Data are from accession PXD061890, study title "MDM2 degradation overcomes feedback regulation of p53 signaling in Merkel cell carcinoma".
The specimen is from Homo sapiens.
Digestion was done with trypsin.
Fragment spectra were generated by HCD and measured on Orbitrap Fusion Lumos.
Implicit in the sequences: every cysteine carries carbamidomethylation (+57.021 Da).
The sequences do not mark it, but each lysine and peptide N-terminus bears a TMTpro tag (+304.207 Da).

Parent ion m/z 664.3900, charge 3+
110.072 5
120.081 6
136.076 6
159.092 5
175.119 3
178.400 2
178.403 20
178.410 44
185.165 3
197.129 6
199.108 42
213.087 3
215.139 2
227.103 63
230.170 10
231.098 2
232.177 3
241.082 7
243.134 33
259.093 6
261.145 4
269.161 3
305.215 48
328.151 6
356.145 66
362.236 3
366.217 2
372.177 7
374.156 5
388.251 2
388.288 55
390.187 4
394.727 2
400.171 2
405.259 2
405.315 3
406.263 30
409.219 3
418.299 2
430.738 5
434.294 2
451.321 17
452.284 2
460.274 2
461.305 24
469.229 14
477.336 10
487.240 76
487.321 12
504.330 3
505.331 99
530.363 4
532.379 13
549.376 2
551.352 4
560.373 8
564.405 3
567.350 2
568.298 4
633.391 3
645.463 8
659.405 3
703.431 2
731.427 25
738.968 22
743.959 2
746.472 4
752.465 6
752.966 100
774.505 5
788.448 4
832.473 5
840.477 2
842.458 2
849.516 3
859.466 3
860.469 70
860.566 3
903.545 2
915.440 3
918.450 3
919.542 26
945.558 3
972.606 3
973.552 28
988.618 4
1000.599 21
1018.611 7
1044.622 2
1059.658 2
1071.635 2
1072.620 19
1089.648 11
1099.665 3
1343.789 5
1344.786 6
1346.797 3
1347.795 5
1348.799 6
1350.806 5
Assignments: int VP 197.13 | int PE-CO 199.11 | int PE 227.10 | int EE-CO 231.10 | int EE-H2O 241.08 | y2-H2O 243.13 | int EE 259.09 | y2 261.15 | whole tag 305.22 | int PEE 356.15 | y3-H2O 372.18 | y3 390.19 | b1 406.26 | y5(2+) 460.27 | y4-H2O 469.23 | a2 477.34 | y4 487.24 | b2-H2O 487.32 | b2 505.33 | int KP 530.36 | int VK 532.38 | int PEELV 568.30 | int LVK 645.46 | int KPE 659.41 | a4 703.43 | b4 731.43 | b8-H2O(2+) 743.96 | b8(2+) 752.97 | int ELVK 774.51 | int KPEE 788.45 | a5 832.47 | b5-H2O 842.46 | b5 860.47 | y5 919.54 | a6 945.56 | b6 973.55 | y6-H2O 1000.60 | y6 1018.61 | a7 1044.62 | b7 1072.62
Sequence: TVPEELVKPEEL (very high, 99%)
Molecular formula: C78[13C]14H153N15[15N]4O28; Mass error: -0.1 ppm; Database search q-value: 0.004; Observed mass: 1990.148 Da